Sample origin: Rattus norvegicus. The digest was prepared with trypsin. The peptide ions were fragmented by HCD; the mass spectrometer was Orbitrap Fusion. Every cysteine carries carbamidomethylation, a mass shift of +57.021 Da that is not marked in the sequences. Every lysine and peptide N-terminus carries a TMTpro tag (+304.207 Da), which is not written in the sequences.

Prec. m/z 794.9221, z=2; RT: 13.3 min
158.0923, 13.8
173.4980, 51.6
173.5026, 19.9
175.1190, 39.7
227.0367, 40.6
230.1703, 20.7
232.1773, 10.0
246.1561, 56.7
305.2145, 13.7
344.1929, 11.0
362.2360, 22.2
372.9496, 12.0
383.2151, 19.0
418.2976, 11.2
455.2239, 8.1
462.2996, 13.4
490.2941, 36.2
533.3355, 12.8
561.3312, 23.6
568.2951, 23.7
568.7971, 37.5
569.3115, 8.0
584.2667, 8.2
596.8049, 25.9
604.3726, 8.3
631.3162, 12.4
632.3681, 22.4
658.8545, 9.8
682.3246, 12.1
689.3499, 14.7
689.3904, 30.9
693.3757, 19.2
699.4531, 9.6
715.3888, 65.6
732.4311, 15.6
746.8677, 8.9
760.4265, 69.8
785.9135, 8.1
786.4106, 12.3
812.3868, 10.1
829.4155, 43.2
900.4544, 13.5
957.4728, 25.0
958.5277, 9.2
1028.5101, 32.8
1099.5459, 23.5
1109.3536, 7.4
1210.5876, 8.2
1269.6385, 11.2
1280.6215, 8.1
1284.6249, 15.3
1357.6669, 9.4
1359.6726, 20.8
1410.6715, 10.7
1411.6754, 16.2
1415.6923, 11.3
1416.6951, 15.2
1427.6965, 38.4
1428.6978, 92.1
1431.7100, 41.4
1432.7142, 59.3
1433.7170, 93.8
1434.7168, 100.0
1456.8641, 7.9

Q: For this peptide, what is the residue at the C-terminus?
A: Arginine (R)

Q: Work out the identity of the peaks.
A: 158.0923 -> y1-NH3, 175.1190 -> y1, 246.1561 -> y2, 305.2145 -> tag ion, 362.2360 -> b1, 455.2239 -> int(PTAGQ), 462.2996 -> a2, 490.2941 -> b2, 533.3355 -> a3, 561.3312 -> b3, 584.2667 -> int(PTAGQE), 604.3726 -> a4, 631.3162 -> y6, 632.3681 -> b4, 689.3904 -> b5, 732.4311 -> a6, 760.4265 -> b6, 785.9135 -> precursor-H2O++, 786.4106 -> precursor-NH3++, 812.3868 -> y8-NH3, 829.4155 -> y8, 900.4544 -> y9, 957.4728 -> y10, 958.5277 -> b8, 1028.5101 -> y11, 1099.5459 -> y12, 1210.5876 -> y13-NH3

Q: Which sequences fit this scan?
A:
- GQAAGAPTAGQEAR [99%]

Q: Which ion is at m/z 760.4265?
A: It is b6 at m/z 760.4265: the first 6 residues (GQAAGA), charge 1+.